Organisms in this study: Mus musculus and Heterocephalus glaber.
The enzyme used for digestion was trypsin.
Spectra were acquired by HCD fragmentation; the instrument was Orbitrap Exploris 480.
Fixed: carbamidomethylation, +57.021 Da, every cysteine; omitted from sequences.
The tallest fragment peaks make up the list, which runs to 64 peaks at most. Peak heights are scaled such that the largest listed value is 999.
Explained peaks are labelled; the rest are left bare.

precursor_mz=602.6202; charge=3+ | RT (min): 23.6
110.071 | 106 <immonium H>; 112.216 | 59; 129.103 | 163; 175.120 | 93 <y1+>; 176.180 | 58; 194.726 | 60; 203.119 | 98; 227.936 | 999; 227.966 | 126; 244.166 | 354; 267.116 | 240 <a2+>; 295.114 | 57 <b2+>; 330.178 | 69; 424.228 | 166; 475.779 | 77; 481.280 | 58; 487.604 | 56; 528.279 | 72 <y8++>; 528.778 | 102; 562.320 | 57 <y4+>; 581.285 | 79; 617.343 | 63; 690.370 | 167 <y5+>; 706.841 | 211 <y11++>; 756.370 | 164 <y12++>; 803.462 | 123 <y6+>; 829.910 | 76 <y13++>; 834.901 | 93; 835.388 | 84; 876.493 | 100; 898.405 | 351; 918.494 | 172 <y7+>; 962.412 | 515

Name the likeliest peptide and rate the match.
* M[+15.9949]FVNNEHDLQVCKR, probability 99%

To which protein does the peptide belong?
AP2-associated protein kinase 1 (Aak1, Q3UHJ0, Mus musculus), residues 76 to 89; it is shared, with other genes numbering 2.